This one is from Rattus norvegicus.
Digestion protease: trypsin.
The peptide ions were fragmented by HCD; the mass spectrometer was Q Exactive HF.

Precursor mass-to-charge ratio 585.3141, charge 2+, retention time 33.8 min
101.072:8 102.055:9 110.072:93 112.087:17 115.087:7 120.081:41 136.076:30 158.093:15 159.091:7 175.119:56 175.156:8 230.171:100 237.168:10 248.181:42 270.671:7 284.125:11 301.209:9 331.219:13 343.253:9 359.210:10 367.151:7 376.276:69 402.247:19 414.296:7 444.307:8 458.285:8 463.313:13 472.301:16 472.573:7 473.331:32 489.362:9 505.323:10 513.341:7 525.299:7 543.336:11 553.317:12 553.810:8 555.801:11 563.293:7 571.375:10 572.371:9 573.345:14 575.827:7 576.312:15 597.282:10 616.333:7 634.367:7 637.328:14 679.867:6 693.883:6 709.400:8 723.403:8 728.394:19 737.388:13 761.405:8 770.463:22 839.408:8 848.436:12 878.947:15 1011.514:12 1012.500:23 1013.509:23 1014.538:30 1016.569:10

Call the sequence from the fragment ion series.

With m/z 585.3141 and charge 2+, the precursor has a neutral mass of 1168.614 Da.

y ions read from the C-terminal end; the starting point is water plus a proton (19.018):
y1 175.119: +156.101 = R
y ion 597.282: +422.163 = a gap, not read here
y ion 839.408: +242.126 = perhaps E + L/I (order unknown)
Going from the last y ion to the whole peptide (MH+): 330.21 = T with the terminal +229.16

Reading from the N-terminal end, the b series starts at a proton (1.007):
b1 331.219: +330.212 = T with the terminal +229.16
b2 444.307: +113.088 = L/I
b3 573.345: +129.038 = perhaps E
b5 761.405: +188.060 = perhaps G + M, or S + T (order unknown)
b6 848.436: +87.031 = S
From the end of the b ladder to the whole peptide (MH+, less water): 303.17 = perhaps F + R (order unknown)

Across the two ladders, b 848.436 to the complement of y 175.119: 147.07 = F

Sequence with mass gaps: (tmt)-TL[129.038][188.060]SFR. L stands for leucine or isoleucine, which have the same mass.

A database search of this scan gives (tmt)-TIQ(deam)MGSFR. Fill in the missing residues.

129.038 = Q(deam) (calculated 129.043)
188.060 = MG (calculated 188.062)
The peptide's calculated mass is 1168.611 Da.

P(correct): 0.99
Assigned peaks: y1+ (175.119); y5+ (597.282); y7+ (839.408); b1+ (331.219); b2+ (444.307); b3+ (573.345); b5+ (761.405); b6+ (848.436); y1-NH3+ (158.093); precursor-H2O++ (576.312); R-NH3 immonium (112.087); F immonium (120.081); intact tag (230.171)